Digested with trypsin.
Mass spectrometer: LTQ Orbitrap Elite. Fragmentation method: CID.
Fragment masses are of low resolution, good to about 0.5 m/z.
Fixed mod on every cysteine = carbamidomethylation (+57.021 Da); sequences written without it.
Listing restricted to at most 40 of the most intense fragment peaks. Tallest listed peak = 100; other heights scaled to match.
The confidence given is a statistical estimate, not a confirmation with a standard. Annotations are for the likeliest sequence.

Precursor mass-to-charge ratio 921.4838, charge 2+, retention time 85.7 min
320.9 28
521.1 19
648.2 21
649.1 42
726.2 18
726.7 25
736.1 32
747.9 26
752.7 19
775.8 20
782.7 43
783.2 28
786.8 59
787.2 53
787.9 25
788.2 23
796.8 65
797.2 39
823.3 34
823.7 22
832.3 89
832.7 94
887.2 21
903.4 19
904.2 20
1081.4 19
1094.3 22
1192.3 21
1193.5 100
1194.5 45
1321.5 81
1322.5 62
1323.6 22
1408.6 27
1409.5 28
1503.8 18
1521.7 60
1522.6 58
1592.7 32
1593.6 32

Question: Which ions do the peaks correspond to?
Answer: 320.9 [y3]; 521.1 [y5]; 649.1 [y7]; 786.8 [y16++]; 796.8 [b17++]; 832.3 [b18++]; 903.4 [a10]; 1094.3 [b11]; 1192.3 [y12]; 1193.5 [b12]; 1194.5 [b12 M+1]; 1321.5 [b14]; 1322.5 [b14 M+1]; 1408.6 [b15]; 1409.5 [b15 M+1]; 1503.8 [b16-H2O]; 1521.7 [b16]; 1522.6 [b16 M+1]; 1592.7 [b17]; 1593.6 [b17 M+1]

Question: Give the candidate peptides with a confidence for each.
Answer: GLVPALVSGHYVGASIAAC
ID confidence: 0.99

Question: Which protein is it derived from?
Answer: NAD(P)-binding protein (ELI03_33380, A0A4Q8XPA4, Rhizobium leguminosarum), residues 417 to 435 (shared; other genes: 1).

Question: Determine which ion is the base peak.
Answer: The signal at m/z 1193.5 is annotated b12: the first 12 residues (GLVPALVSGHYV), charge 1+.

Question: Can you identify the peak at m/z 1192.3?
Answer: The peak at m/z 1192.3 is the ion y12, which here means the last 12 residues (SGHYVGASIAAC), charge 1+.

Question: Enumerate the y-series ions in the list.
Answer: y3, y5, y7, y12 and y16.